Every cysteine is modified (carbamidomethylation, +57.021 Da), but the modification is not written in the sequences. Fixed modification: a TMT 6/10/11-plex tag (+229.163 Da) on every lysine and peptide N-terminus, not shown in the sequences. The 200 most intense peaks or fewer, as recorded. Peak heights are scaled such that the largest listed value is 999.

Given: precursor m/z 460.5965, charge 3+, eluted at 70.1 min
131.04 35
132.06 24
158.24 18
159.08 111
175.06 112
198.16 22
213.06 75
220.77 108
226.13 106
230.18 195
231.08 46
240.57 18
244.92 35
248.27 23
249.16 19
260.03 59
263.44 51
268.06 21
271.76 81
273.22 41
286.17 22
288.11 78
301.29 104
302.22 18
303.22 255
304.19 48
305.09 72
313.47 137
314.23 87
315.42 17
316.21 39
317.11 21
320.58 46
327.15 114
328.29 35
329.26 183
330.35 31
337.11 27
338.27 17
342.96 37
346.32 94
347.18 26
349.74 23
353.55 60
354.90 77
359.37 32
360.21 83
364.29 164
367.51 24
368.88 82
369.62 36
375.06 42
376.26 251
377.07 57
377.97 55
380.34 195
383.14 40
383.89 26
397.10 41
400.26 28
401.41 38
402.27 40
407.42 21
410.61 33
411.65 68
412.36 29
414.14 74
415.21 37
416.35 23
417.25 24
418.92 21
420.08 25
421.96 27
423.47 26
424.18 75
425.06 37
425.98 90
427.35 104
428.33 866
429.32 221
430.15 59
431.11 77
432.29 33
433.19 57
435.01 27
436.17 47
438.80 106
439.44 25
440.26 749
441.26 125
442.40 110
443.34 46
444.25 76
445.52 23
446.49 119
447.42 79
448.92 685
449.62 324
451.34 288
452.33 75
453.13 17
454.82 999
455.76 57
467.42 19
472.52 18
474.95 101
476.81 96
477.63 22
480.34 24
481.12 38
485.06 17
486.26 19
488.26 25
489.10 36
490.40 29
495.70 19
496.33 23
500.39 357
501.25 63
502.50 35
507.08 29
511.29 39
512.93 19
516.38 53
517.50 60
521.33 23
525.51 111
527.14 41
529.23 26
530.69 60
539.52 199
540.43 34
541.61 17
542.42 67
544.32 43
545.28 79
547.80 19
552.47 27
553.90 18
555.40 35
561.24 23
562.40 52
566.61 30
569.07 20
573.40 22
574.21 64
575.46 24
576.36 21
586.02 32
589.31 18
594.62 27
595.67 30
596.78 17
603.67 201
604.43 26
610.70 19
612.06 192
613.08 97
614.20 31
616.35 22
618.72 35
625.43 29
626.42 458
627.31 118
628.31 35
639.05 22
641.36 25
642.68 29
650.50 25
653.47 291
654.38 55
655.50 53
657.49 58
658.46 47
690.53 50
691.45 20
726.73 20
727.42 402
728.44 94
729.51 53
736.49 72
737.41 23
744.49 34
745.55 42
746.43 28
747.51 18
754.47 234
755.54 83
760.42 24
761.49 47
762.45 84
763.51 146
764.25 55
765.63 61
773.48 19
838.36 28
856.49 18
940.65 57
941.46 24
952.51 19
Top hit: VVPQTWHQR
Certainty: 99%
Modified residues: only the fixed ones
Theoretical neutral mass: 1378.7673 Da
Intensity explained: 39%
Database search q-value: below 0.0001
Protein match: Discoidin, CUB and LCCL domain-containing protein 1 (DCBLD1, Q8N8Z6)
Organism: Homo sapiens
Neutral mass: 1378.768 Da
Order not fixed by the main ion series: P3-Q4
Peak labels: 159.08 (Imm-W), 175.06 (y1), 220.77 (y3^2), 301.29 (a1), 303.22 (y2), 327.15 (b4^2), 329.26 (b1), 364.29 (y5^2), 368.88 (b5-H2O^2), 428.33 (b2 or y6^2), 440.26 (y3), 441.26 (y3 M+1), 454.82 (precursor-H2O^3), 476.81 (y7^2), 539.52 (b7^2), 603.67 (b8^2), 626.42 (y4), 627.31 (y4 M+1), 653.47 (b4), 654.38 (b4 M+1), 727.42 (y5), 728.44 (y5 M+1), 754.47 (b5), 755.54 (b5 M+1), 940.65 (b6), 941.46 (b6 M+1), 952.51 (y7)

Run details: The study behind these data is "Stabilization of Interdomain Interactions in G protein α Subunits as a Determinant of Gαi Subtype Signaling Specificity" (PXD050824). The biological material was derived from Homo sapiens. The peptides result from digestion with trypsin. Spectra were recorded on Orbitrap Fusion using CID fragmentation. Fragments were measured at unit resolution, so match them within 0.5 m/z.